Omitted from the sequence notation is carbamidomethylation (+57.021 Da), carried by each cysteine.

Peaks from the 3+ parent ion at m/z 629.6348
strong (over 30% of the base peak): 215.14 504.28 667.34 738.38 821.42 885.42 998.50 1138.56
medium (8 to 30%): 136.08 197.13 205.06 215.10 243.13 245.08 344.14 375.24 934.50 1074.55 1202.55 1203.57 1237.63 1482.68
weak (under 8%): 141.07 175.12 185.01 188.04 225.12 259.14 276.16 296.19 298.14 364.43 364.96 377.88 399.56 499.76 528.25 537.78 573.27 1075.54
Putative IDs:
1. ELVDEVGM(ox)LM(ox)AYEVTR (prob. 0.99)
Modifications: oxidation on M8 and oxidation on M10
Error: +1.3 ppm
Matched intensity: 84%
Cleavages seen: 11 of 15
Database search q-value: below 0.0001
From protein: Uracil phosphoribosyltransferase (upp, P67395)
Location: 31-46
Protein's organism: Staphylococcus aureus
Measured neutral mass: 1885.883 Da
Order not fixed by the main ion series: E1-L2, V3-V6
Annotated peaks: 175.12 = y1, 276.16 = y2, 375.24 = y3, 504.28 = y4, 667.34 = y5, 738.38 = y6, 885.42 = y7, 998.50 = y8, 499.76 = y8^2+, 573.27 = y9^2+, 1202.55 = y10, 243.13 = b2, 259.14 = y2-17, 821.42 = y7-64, 934.50 = y8-64, 1138.56 = y10-64, 1237.63 = y11-64, 225.12 = b2-18, 215.14 = a2, 205.06 = int GM(ox), 215.10 = int VD, 245.08 = int DE, 344.14 = int VDE, 136.08 = immonium Y

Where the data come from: Taxon: Staphylococcus aureus. Digestion enzyme: trypsin. Tandem mass spectra were obtained on Orbitrap Fusion Lumos.